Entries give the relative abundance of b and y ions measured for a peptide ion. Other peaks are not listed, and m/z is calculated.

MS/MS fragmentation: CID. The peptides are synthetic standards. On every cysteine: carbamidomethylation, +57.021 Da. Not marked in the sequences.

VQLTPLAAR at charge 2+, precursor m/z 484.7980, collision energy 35
175.119(7) (y1+)
228.134(431) (b2+)
246.156(15) (y2+)
264.169(7) (y5++)
314.692(2) (y6++)
317.193(12) (y3+)
341.218(169) (b3+)
371.235(7) (y7++)
430.277(4) (y4+)
435.264(69) (y8++)
442.266(173) (b4+)
527.330(372) (y5+)
539.319(1) (b5+)
628.378(371) (y6+)
652.403(9) (b6+)
723.440(23) (b7+)
741.462(999) (y7+)
794.477(4) (b8+)
869.520(4) (y8+)

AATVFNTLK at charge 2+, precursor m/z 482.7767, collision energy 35
143.081(37) (b2+)
147.113(15) (y1+)
238.147(1) (y4++)
244.129(101) (b3+)
260.197(18) (y2+)
311.682(3) (y5++)
343.198(182) (b4+)
361.216(42) (y6++)
361.245(42) (y3+)
411.740(639) (y7++)
447.258(37) (y8++)
490.266(26) (b5+)
604.309(24) (b6+)
622.356(999) (y5+)
705.357(14) (b7+)
721.424(276) (y6+)
818.441(42) (b8+)
822.472(520) (y7+)
893.509(8) (y8+)

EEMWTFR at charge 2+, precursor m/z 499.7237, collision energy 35
175.119(49) (y1+)
259.092(34) (b2+)
305.161(8) (y4++)
322.187(236) (y2+)
370.681(178) (y5++)
390.133(27) (b3+)
423.235(999) (y3+)
435.202(13) (y6++)
576.212(14) (b4+)
609.314(290) (y4+)
677.260(7) (b5+)
740.355(98) (y5+)
824.328(7) (b6+)
869.397(8) (y6+)

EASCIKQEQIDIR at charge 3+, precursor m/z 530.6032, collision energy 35
175.119(20) (y1+)
201.087(15) (b2+)
202.119(2) (y3++)
258.661(61) (y4++)
288.119(245) (b3+)
288.203(245) (y2+)
322.690(56) (y5++)
345.168(6) (b6++)
387.211(54) (y6++)
403.230(378) (y3+)
409.197(6) (b7++)
448.150(7) (b4+)
451.241(50) (y7++)
515.288(999) (y8++)
516.314(537) (y4+)
537.748(11) (b9++)
561.234(7) (b5+)
571.830(271) (y9++)
594.290(22) (b10++)
644.373(234) (y5+)
651.803(216) (b11++)
651.845(216) (y10++)
689.329(12) (b6+)
695.361(196) (y11++)
708.345(6) (b12++)
730.880(8) (y12++)
773.415(66) (y6+)
817.387(9) (b7+)
901.474(9) (y7+)
946.430(6) (b8+)
1029.569(1) (y8+)
1074.488(1) (b9+)
1302.599(1) (b11+)
1302.683(1) (y10+)

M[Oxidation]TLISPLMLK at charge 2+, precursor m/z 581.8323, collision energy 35
249.090(323) (b2+)
260.197(104) (y2+)
301.191(43) (y5++)
362.174(585) (b3+)
391.237(112) (y3+)
401.249(53) (y7++)
475.258(450) (b4+)
504.321(416) (y4+)
508.315(48) (y9++)
601.374(255) (y5+)
659.343(92) (b6+)
688.406(694) (y6+)
772.427(82) (b7+)
801.490(999) (y7+)
903.468(220) (b8+)
914.574(269) (y8+)
1015.622(148) (y9+)
1016.552(181) (b9+)

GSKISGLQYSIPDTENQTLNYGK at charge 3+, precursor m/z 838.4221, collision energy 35
241.124(5) (y4++)
273.156(16) (b3+)
322.192(22) (b7++)
348.190(10) (y6++)
367.198(46) (y3+)
386.222(45) (b8++)
386.240(45) (b4+)
412.219(21) (y7++)
467.753(12) (b9++)
469.241(56) (y8++)
473.272(24) (b5+)
481.241(125) (y4+)
511.269(80) (b10++)
530.293(47) (b6+)
567.811(127) (b11++)
584.286(29) (y10++)
594.325(54) (y5+)
616.338(56) (b12++)
643.377(38) (b7+)
673.851(63) (b13++)
690.326(999) (y12++)
695.372(201) (y6+)
724.375(115) (b14++)
771.436(175) (b8+)
788.896(114) (b15++)
790.384(44) (y14++)
845.918(12) (b16++)
871.915(99) (y15++)
909.947(100) (b17++)
934.499(93) (b9+)
935.945(59) (y16++)
937.474(124) (y8+)
960.471(70) (b18++)
992.487(30) (y17++)
1017.013(128) (b19++)
1020.997(49) (y18++)
1021.531(138) (b10+)
1064.513(104) (y19++)
1066.516(63) (y9+)
1074.034(80) (b20++)
1121.055(31) (y20++)
1134.615(534) (b11+)
1155.566(148) (b21++)
1167.564(61) (y10+)
1184.077(43) (b22++)
1185.103(43) (y21++)
1231.668(16) (b12+)
1282.591(36) (y11+)
1346.695(16) (b13+)
1379.644(510) (y12+)
1447.743(15) (b14+)
1492.728(11) (y13+)
1576.785(7) (b15+)
1579.760(9) (y14+)

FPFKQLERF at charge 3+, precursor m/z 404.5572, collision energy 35
166.086(10) (y1+)
226.119(1) (y3++)
245.128(49) (b2+)
260.650(2) (b4++)
282.661(3) (y4++)
322.187(17) (y2+)
324.679(4) (b5++)
346.690(8) (y5++)
381.221(19) (b6++)
392.197(6) (b3+)
410.737(14) (y6++)
445.742(2) (b7++)
451.230(37) (y3+)
484.272(500) (y7++)
520.292(20) (b4+)
523.793(40) (b8++)
532.798(999) (y8++)
564.314(31) (y4+)
648.350(2) (b5+)
692.373(27) (y5+)
761.434(1) (b6+)
820.468(5) (y6+)
890.477(1) (b7+)
967.536(1) (y7+)

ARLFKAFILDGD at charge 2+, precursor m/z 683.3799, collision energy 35
191.066(1) (y2+)
228.146(20) (b2+)
306.093(83) (y3+)
341.230(22) (b3+)
344.219(1) (b6++)
417.753(23) (b7++)
419.177(156) (y4+)
474.295(127) (b8++)
488.298(124) (b4+)
513.269(2) (y9++)
530.837(185) (b9++)
532.261(159) (y5+)
569.811(8) (y10++)
588.350(999) (b10++)
616.393(214) (b5+)
647.861(5) (y11++)
687.430(26) (b6+)
750.367(16) (y7+)
834.498(147) (b7+)
878.462(24) (y8+)
947.583(328) (b8+)
1025.530(12) (y9+)
1060.667(159) (b9+)
1138.614(14) (y10+)
1175.693(1) (b10+)
1232.715(1) (b11+)

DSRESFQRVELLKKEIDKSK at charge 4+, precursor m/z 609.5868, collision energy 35
180.087(7) (b3++)
197.455(4) (y5+++)
203.066(1) (b2+)
234.145(36) (y2+)
239.137(4) (y4++)
240.469(21) (y6+++)
283.168(5) (y7+++)
288.125(1) (b5++)
295.679(4) (y5++)
325.866(6) (y8+++)
336.162(3) (b8+++)
359.167(10) (b3+)
360.200(11) (y6++)
361.659(1) (b6++)
362.240(104) (y3+)
412.199(1) (b10+++)
424.248(129) (y7++)
425.688(18) (b7++)
444.270(18) (y11+++)
477.267(32) (y4+)
477.292(32) (y12+++)
487.588(18) (b12+++)
488.210(58) (b4+)
488.295(58) (y8++)
503.739(29) (b8++)
529.326(15) (y13+++)
530.286(18) (b13+++)
544.837(36) (y9++)
553.273(33) (b9++)
572.012(168) (y14+++)
572.985(693) (b14+++)
575.242(40) (b5+)
590.351(150) (y5+)
601.379(101) (y10++)
615.999(68) (b15+++)
617.794(101) (b10++)
650.046(78) (y16+++)
653.693(268) (b16+++)
665.901(23) (y11++)
674.336(137) (b11++)
692.036(802) (b17+++)
715.435(33) (y12++)
719.393(276) (y6+)
722.310(42) (b6+)
730.878(305) (b12++)
734.734(492) (b18+++)
763.745(416) (b19+++)
774.104(20) (y19+++)
793.485(29) (y13++)
794.926(999) (b13++)
847.488(100) (y7+)
850.369(43) (b7+)
857.515(21) (y14++)
858.973(34) (b14++)
923.495(15) (b15++)
974.565(9) (y16++)
975.583(11) (y8+)
980.037(34) (b16++)
1006.470(1) (b8+)
1037.550(72) (b17++)
1088.667(1) (y9+)
1101.598(5) (b18++)
1105.538(4) (b9+)
1330.794(2) (y11+)
1460.749(2) (b12+)

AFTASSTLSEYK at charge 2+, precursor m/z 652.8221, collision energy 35
219.113(170) (b2+)
310.176(295) (y2+)
320.160(230) (b3+)
391.198(141) (b4+)
414.211(15) (y7++)
439.219(251) (y3+)
457.727(4) (y8++)
478.230(151) (b5+)
526.251(856) (y4+)
543.769(384) (y10++)
565.262(133) (b6+)
617.304(37) (y11++)
639.335(218) (y5+)
666.309(18) (b7+)
740.383(327) (y6+)
779.393(213) (b8+)
827.415(568) (y7+)
866.425(175) (b9+)
914.447(999) (y8+)
985.484(407) (y9+)
995.468(146) (b10+)
1086.531(841) (y10+)
1158.531(244) (b11+)
1233.600(5) (y11+)

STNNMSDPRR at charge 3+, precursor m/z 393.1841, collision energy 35
166.114(9) (y2++)
175.119(149) (y1+)
189.087(68) (b2+)
214.640(999) (y3++)
272.154(186) (y4++)
303.130(20) (b3+)
315.670(55) (y5++)
331.220(19) (y2+)
381.190(309) (y6++)
417.173(17) (b4+)
428.273(34) (y3+)
438.211(90) (y7++)
495.233(863) (y8++)
502.217(78) (b9++)
543.300(22) (y4+)
545.757(62) (y9++)
548.213(20) (b5+)
630.332(5) (y5+)
635.245(3) (b6+)
750.272(152) (b7+)
875.415(3) (y7+)

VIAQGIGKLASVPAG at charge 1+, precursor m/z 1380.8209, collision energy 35
469.277(12) (b5+)
582.361(52) (b6+)
639.382(17) (b7+)
742.446(10) (y8+)
767.477(42) (b8+)
799.467(28) (y9+)
880.561(80) (b9+)
912.551(3) (y10+)
951.599(125) (b10+)
969.573(12) (y11+)
1038.631(70) (b11+)
1097.631(3) (y12+)
1137.699(999) (b12+)
1168.668(24) (y13+)
1234.752(7) (b13+)
1305.789(44) (b14+)